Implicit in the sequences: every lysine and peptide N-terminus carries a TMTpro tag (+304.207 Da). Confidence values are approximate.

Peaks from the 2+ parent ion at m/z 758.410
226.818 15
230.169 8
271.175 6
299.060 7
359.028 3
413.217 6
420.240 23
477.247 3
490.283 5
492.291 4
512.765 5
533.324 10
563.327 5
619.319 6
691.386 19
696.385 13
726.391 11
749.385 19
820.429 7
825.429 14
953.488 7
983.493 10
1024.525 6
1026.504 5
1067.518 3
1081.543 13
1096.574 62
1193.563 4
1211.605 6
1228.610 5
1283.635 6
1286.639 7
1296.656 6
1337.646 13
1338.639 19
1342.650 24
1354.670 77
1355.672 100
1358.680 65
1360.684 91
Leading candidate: DLYEQAGFIR
Conf.: firm, 99%
Mods: only the fixed ones | Intensity explained: 28% | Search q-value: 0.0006
Peaks accounted for:
mz,ion
271.18,y2-NH3+
420.24,b1+
492.29,y4+
533.32,b2+
563.33,y5+
691.39,y6+
696.39,b3+
820.43,y7+
825.43,b4+
953.49,b5+
983.49,y8+
1024.53,b6+
1081.54,b7+
1096.57,y9+
1228.61,b8+

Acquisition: The sample under study is from Bdellovibrio bacteriovorus HD100. The sample: strain: HD100 and K-12 MG1655; material: cell pellet; genotype: wild type; medium: Ca/HEPES buffer. Protease for the digest: trypsin. Instrument: Orbitrap Fusion Lumos.